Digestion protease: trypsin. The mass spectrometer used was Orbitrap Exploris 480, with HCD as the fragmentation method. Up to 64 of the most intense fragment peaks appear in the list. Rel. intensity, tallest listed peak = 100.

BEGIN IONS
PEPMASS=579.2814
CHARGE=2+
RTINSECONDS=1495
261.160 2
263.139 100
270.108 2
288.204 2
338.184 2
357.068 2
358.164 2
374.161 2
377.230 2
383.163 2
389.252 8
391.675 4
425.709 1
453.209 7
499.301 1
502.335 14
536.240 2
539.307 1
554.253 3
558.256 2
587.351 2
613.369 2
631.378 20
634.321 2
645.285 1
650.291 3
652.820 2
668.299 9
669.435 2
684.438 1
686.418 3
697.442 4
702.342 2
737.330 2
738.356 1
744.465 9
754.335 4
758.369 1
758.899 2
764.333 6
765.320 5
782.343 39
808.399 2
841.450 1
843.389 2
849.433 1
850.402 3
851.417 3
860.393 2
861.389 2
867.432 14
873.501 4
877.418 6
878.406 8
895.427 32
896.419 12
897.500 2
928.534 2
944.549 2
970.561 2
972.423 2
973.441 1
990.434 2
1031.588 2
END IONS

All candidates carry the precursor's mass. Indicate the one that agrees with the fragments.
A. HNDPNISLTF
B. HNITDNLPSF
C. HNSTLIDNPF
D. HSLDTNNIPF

Candidate D: HSLDTNNIPF. Matched b and y ion counts: 0 for A, 1 for B, 2 for C and 8 for D.

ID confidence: high
Fragment ions:
263.139: y2+
782.343: b7+
895.427: b8+
867.432: a8+
668.299: b6+
878.406: b8-NH3+
453.209: b4+
877.418: b8-H2O+
764.333: b7-H2O+
765.320: b7-NH3+
391.675: b7++
554.253: b5+
650.291: b6-H2O+
338.184: b3+
383.163: b7-NH3++